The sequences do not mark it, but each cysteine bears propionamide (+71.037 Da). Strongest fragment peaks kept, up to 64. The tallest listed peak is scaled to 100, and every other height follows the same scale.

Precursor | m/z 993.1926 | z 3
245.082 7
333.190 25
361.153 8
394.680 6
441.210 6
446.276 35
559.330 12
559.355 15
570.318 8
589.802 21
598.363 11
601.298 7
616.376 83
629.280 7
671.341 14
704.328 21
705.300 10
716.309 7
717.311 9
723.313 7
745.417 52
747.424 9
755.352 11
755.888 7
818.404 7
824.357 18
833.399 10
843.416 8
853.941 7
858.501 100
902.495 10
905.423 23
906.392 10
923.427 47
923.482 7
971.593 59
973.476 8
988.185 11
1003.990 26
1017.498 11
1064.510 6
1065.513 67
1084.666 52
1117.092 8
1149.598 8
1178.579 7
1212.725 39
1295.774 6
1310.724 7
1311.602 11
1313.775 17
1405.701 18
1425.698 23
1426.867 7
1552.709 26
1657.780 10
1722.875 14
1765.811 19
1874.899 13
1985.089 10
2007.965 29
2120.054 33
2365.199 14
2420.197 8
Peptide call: M(+15.99)AAAFNTTVAALEDELTQLILEGLISAR (99%)
Formula: C130H217N33O44S
Error: +2.7 ppm
Explained intensity: 62%
Backbone bonds with an ion: 17 of 27
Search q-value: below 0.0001
Species: Homo sapiens
Neutral mass: 2976.556 Da
Order not fixed by the main ion series: M1-A4, F5-T7, E13-E15, S26-R28
Peak identities:
333.190	y3
361.153	b4
446.276	y4
559.355	y5
598.363	y6-H2O
616.376	y6
705.300	b7-H2O
723.313	b7
745.417	y7
824.357	b8
858.501	y8
905.423	b9-H2O
906.392	b9-NH3
923.427	b9
971.593	y9
1065.513	b11
1084.666	y10
1178.579	b12
1212.725	y11
1295.774	y12-H2O
1313.775	y12
1426.867	y13
1765.811	b17
2120.054	b20

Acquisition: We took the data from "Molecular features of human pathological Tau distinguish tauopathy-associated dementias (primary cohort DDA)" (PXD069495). Derived from Homo sapiens. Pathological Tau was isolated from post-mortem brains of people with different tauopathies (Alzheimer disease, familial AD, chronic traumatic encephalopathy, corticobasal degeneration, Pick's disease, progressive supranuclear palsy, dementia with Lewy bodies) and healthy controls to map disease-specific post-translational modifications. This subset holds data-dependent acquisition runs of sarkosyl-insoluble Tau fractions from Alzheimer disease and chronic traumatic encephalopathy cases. Sample conditions: material: cerebral cortex; clinical group: Alzheimer disease; extract: sarkosyl-insoluble fraction. The proteins had been digested by trypsin. The data come from timsTOF Pro.